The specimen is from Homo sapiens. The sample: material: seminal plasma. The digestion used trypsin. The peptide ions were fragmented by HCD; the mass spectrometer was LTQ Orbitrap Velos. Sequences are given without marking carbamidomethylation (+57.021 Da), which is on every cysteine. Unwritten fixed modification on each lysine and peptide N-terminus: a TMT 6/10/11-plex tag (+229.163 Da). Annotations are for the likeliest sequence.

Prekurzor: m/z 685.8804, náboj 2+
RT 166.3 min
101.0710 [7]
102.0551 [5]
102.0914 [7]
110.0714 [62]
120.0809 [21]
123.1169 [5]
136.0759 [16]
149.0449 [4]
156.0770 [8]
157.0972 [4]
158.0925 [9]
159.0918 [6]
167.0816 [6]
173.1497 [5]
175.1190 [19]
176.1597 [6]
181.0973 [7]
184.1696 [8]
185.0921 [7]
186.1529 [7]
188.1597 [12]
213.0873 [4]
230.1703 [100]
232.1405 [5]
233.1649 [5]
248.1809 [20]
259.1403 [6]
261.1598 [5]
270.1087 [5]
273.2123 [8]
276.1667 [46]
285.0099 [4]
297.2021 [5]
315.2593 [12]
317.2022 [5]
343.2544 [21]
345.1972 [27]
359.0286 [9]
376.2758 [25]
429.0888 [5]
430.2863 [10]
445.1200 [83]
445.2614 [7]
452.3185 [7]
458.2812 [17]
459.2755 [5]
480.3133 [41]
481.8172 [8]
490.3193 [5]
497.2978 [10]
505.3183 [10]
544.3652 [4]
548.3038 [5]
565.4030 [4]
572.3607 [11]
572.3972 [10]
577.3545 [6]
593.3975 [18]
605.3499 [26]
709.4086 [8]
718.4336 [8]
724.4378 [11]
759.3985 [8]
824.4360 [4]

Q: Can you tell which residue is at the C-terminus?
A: R, arginine.

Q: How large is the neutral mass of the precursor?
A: 1369.746 Da, calculated as (m/z − 1.00728) × 2.

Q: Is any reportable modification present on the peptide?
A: No modifications to list.

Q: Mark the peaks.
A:
y1 +R	175.1190
y2 +T	276.1667
b1 +D	345.1972
b2 +I	458.2812
b3 +F	605.3499
b4 +I	718.4336
y1-NH3	158.0925
y2-NH3	259.1403
a1	317.2022
a2	430.2863
a3	577.3545
imm. F	120.0809
imm. Y	136.0759
intact tag	230.1703

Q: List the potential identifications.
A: DIFIVYDTR, secure

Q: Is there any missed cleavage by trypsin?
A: No site was missed.